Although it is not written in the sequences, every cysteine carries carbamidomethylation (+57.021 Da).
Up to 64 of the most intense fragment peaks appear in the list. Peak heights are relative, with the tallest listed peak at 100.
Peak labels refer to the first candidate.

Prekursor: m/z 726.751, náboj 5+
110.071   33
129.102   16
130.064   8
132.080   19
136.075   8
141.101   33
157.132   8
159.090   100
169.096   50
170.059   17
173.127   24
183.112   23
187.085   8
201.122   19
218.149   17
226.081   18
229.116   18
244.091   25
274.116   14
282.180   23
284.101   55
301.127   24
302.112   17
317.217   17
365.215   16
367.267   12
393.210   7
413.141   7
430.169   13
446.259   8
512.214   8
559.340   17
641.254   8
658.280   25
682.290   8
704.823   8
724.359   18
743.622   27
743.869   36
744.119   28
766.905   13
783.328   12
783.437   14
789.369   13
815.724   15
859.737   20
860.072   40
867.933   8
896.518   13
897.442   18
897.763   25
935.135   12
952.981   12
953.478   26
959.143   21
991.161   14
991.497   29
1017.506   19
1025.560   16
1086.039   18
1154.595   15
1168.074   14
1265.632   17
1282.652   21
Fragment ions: 110.07 immonium H, 129.10 y1-18, 136.08 immonium Y, 141.10 internal PA-28, 159.09 immonium W, 169.10 internal PA, 201.12 a2, 218.15 y2, 226.08 internal NE-18, 229.12 b2, 244.09 internal NE, 274.12 internal DW-28, 282.18 internal PAL, 301.13 internal WN, 302.11 internal DW, 317.22 y3, 430.17 internal WNE, 446.26 y4, 512.21 b4-17, 559.34 y5, 641.25 b5-17, 658.28 b5, 724.36 y19^3, 766.91 y13^2, 783.44 y7, 789.37 b13-18^2, 859.74 y22^3, 860.07 y22^3 M+1, 867.93 y15^2, 896.52 y8, 897.44 y23^3, 935.14 y24^3, 952.98 y17^2, 953.48 y17^2 M+1, 991.16 y26^3, 991.50 y26^3 M+1, 1017.51 y18^2, 1025.56 y9, 1086.04 y19^2, 1154.60 y10, 1265.63 y11-17, 1282.65 y11
Proposed peptide: LDWNEPALIDQYHEGLSDHIQEELSHLEVAK selected as M+1 (high)
Chemical formula: C161H242N42O54
Monoisotopic mass: 3627.7482 Da
Matched intensity: 68%
Backbone bonds with an ion: 19 of 30
Protein's organism: Homo sapiens

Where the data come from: Sample source (organism): Homo sapiens. For these spectra the fragmentation method was HCD.